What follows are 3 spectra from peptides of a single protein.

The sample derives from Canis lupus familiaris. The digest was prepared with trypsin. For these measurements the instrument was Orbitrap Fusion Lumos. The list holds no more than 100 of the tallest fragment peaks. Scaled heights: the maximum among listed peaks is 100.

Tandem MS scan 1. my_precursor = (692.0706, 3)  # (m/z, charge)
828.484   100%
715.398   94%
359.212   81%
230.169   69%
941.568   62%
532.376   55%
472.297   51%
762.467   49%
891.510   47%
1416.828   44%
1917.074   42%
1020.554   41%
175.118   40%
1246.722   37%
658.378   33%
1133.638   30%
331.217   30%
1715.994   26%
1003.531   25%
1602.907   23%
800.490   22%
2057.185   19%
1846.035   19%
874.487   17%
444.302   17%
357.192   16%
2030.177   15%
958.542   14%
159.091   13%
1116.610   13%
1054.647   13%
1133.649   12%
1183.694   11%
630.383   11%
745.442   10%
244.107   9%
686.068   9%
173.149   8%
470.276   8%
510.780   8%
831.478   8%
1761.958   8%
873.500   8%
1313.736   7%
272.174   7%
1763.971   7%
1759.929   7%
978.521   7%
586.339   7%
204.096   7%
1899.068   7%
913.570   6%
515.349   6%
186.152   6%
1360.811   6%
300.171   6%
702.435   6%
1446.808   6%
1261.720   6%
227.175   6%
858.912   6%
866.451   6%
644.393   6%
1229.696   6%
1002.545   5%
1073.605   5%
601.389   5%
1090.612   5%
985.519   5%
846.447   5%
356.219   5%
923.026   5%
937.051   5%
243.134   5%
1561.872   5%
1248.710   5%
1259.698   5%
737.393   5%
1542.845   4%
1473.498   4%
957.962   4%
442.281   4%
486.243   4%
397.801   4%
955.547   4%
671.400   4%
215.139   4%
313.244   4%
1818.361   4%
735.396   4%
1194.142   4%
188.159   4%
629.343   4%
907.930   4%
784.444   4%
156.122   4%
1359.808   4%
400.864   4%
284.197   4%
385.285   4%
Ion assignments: 175.118 (y1), 532.376 (y2), 331.217 (y3++), 762.467 (y4), 891.510 (y5), 1020.554 (y6), 510.780 (y6++), 1133.638 (y7), 1246.722 (y8), 1359.808 (y9), 1416.828 (y10), 1602.907 (y11), 1715.994 (y12), 359.212 (b1), 472.297 (b2), 658.378 (b3), 715.398 (b4), 828.484 (b5), 941.568 (b6), 1054.647 (b7), 1183.694 (b8), 515.349 (y2-NH3), 644.393 (y3-NH3), 745.442 (y4-NH3), 873.500 (y5-H2O), 874.487 (y5-NH3), 1002.545 (y6-H2O), 1003.531 (y6-NH3), 1116.610 (y7-NH3), 1229.696 (y8-NH3), 671.400 (y9-H2O++), 444.302 (a2), 630.383 (a3), 800.490 (a5), 913.570 (a6), 686.068 (prec-H2O+++), 215.139 (IE-CO internal), 227.175 (LL internal), 243.134 (IE internal), 244.107 (WG internal), 272.174 (LW-CO internal), 284.197 (GLL internal), 300.171 (LW internal), 356.219 (LIE internal), 357.192 (LWG internal), 470.276 (LWGL internal), 159.091 (Imm-W), 230.169 (intact tag), 1360.811 (y9 M+1)
Peptide candidates:
#1 [TMT6plex]-ELWGLLIEETEK[TMT6plex]R (prob. 0.99)

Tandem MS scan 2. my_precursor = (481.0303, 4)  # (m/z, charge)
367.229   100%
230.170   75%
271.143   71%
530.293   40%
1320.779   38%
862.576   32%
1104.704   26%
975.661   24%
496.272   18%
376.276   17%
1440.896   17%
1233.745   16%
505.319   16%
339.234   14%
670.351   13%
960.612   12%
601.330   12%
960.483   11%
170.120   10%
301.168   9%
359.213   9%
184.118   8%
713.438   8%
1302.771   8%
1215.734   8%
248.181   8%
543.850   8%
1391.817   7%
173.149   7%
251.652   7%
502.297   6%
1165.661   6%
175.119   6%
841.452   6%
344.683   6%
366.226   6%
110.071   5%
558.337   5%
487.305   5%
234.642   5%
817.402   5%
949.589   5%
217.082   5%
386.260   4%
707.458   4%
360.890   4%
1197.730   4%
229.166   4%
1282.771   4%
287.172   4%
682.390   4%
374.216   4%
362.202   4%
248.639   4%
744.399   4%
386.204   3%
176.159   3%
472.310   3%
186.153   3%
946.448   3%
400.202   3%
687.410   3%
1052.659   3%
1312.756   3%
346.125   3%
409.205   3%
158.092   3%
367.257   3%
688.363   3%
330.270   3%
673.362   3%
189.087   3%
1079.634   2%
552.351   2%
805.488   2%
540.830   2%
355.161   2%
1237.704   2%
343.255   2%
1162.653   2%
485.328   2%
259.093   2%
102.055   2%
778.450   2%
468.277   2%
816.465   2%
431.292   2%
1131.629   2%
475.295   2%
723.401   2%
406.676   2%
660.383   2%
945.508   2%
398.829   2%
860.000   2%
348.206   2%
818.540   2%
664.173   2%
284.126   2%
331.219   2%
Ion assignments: 376.276 (y1), 505.319 (y2), 862.576 (y3), 975.661 (y4), 1104.704 (y5), 1233.745 (y6), 1320.779 (y7), 1391.817 (y8), 367.229 (b1), 184.118 (b1++), 530.293 (b2), 601.330 (b3), 301.168 (b3++), 688.363 (b4), 344.683 (b4++), 817.402 (b5), 409.205 (b5++), 946.448 (b6), 487.305 (y2-H2O), 543.850 (y5-H2O++), 1215.734 (y6-H2O), 1302.771 (y7-H2O), 687.410 (y8-H2O++), 670.351 (b4-H2O), 400.202 (b5-H2O++), 339.234 (a1), 502.297 (a2), 189.087 (SE-CO internal), 217.082 (SE internal), 259.093 (EE internal), 346.125 (SEE internal), 102.055 (Imm-E), 110.071 (Imm-H), 230.170 (intact tag)
Peptide candidates:
#1 [TMT6plex]-HYASEEIK[TMT6plex]EK[TMT6plex] (prob. 0.99)

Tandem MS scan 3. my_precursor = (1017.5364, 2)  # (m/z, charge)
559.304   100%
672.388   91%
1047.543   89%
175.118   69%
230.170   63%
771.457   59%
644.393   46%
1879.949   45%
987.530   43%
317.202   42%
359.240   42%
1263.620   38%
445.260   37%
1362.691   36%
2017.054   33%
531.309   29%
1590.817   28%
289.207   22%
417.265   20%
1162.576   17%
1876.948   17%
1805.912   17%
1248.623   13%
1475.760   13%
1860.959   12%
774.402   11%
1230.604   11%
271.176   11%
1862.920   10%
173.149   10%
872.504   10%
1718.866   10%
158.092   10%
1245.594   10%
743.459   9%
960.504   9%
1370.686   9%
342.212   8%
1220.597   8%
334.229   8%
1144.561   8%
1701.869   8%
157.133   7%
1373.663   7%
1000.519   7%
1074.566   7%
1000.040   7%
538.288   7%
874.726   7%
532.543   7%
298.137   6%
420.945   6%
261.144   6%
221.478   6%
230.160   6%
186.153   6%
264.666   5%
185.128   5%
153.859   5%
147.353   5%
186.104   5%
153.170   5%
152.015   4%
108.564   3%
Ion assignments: 175.118 (y1), 359.240 (y3), 960.504 (y9), 1047.543 (y10), 1162.576 (y11), 1263.620 (y12), 1362.691 (y13), 317.202 (b1), 445.260 (b2), 559.304 (b3), 672.388 (b4), 771.457 (b5), 872.504 (b6), 987.530 (b7), 1074.566 (b8), 1248.623 (b10), 1475.760 (b12), 158.092 (y1-NH3), 271.176 (y2-NH3), 342.212 (y3-NH3), 1245.594 (y12-H2O), 1144.561 (b9-NH3), 1230.604 (b10-H2O), 289.207 (a1), 417.265 (a2), 531.309 (a3), 644.393 (a4), 743.459 (a5), 157.133 (AI-CO internal), 185.128 (AI internal), 230.170 (intact tag)
Peptide candidates:
#1 [TMT6plex]-SQNIVTDSSSLNAEAIR (prob. 0.99)

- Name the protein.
  Spectrin beta chain (SPTBN1, A0A8C0T149).